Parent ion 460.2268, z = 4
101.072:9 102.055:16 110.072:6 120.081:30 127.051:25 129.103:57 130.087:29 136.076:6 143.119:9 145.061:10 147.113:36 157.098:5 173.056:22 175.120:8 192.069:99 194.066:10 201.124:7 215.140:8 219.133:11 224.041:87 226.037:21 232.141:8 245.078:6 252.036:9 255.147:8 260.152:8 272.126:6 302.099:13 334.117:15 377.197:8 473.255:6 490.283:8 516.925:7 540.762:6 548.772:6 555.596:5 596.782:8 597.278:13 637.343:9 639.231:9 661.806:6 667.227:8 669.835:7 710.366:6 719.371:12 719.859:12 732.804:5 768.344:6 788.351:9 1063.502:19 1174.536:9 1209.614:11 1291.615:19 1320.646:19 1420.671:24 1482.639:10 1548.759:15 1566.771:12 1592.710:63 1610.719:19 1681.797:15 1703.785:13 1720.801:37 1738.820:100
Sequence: VGDEVEIIGLQEENKK with a calcium ion in place of two protons (+37.947 Da) (unlocalised)
P(correct): 90%
Source protein: Elongation factor Tu (tuf, P33166) | Species: Bacillus subtilis
Matched peaks: 101.072 Imm-Q, 102.055 Imm-E, 129.103 a2+, 130.087 y1-NH3+, 147.113 y1+, 157.098 b2+, 272.126 b3+, 302.099 int(GDE), 473.255 y8++, 639.231 a6+, 667.227 b6+, 669.835 y11++, 710.366 y12-H2O++, 719.371 y12++, 1063.502 b10+, 1174.536 b11-NH3+, 1320.646 y11-H2O+, 1548.759 y13-H2O+, 1566.771 y13+, 1681.797 y14+, 1720.801 y15-H2O+, 1738.820 y15+

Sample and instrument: The specimen is from Bacillus subtilis subsp. subtilis str. 168. Sample conditions: strain: 168. Proteins were cut into peptides with trypsin. Mass spectrometer used: Q Exactive.